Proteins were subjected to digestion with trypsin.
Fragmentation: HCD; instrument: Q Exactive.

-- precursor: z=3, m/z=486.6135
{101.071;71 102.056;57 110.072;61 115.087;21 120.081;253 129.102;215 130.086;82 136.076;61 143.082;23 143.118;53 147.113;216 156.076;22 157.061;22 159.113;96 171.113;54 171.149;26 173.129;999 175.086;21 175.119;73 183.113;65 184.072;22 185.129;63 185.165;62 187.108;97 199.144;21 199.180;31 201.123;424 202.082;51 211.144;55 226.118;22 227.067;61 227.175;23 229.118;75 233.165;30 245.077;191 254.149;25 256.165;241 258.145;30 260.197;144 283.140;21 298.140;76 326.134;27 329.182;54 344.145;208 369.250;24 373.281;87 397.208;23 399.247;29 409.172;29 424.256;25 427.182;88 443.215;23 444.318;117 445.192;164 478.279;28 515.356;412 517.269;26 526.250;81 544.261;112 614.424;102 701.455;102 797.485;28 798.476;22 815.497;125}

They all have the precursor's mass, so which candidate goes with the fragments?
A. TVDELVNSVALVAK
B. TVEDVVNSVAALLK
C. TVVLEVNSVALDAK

Choice B (TVEDVVNSVAALLK).

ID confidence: very high
Annotated peaks: a2 173.129, b2 201.123, y5 515.356, int. AAL 256.165, y1 147.113, y1-H2O 129.102, int. VED 344.145, int. ED 245.077, b4 445.192, y2 260.197, y8 815.497, y4 444.318, b5 544.261, y7 701.455, y6 614.424, int. SV 187.108, int. SV-CO 159.113, b4-H2O 427.182, y3 373.281, y1-NH3 130.086, b5-H2O 526.250, int. VE 229.118, b2-H2O 183.113, int. AL 185.129, int. ED-H2O 227.067, E immonium 102.056, int. SVAA 329.182, int. VA 171.113, int. VA-CO 143.118, int. NS 202.082, int. LL-CO 199.180, int. SVA 258.145, y8-H2O(2+) 399.247, y8-H2O 797.485, int. VED-H2O 326.134, int. VV-CO 171.149, int. AALL 369.250, int. AA 143.082, int. LL 227.175, int. VEDV 443.215, y8-NH3 798.476, int. NS-H2O 184.072, int. VV 199.144, int. AA-CO 115.087